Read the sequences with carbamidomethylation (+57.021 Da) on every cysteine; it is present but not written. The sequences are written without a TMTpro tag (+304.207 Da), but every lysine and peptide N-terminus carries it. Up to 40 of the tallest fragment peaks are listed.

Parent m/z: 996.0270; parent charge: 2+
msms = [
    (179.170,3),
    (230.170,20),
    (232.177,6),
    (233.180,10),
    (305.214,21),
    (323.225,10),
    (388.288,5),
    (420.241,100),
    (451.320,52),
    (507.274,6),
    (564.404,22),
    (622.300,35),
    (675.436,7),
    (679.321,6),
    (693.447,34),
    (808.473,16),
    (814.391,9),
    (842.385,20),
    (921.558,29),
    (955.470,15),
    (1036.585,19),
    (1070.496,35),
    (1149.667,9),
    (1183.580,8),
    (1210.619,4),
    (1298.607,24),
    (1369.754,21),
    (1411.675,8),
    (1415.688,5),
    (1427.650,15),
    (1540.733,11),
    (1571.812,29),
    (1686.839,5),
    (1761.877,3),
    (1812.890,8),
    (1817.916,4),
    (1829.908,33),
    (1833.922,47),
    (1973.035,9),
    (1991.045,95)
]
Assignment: N[Deamidated]SDGYIDLDELK
Estimated confidence: almost certain
Runners-up: -
PTMs: deamidation on N1
Chemical formula: C75[13C]14H141N15[15N]4O31
Calculated monoisotopic mass: 1990.0392 Da
Mass error: +0.1 ppm
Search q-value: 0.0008
From protein: Calglandulin (TNNC1, A0A9F2R9L1)
Species: Python bivittatus
Measured neutral mass: 1990.039 Da
Residues the ladder does not order: none
Fragment annotation: whole tag 305.214, b1 420.241, y1 451.320, b2 507.274, y2 564.404, b3 622.300, y3-H2O 675.436, b4 679.321, y3 693.447, y4 808.473, a5 814.391, b5 842.385, y5 921.558, b6 955.470, y6 1036.585, b7 1070.496, y7 1149.667, b8 1183.580, b9 1298.607, y9 1369.754, b10 1427.650, b11 1540.733, y11 1571.812, precursor 1991.045

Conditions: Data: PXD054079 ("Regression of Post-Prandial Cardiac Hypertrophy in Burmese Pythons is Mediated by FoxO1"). Sampled organism(s): Python bivittatus. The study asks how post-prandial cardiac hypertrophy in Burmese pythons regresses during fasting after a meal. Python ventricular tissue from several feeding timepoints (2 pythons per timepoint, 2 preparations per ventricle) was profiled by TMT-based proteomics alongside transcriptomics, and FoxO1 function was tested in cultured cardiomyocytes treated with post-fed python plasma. Conditions of this sample: material: heart ventricle tissue; mixed: pooled feeding timepoints (TMT multiplex). The protease used was trypsin. Data acquired on Q Exactive HF-X. Peaks come from MaxQuant's processed lists, in which most multiply charged fragments are given as 1+.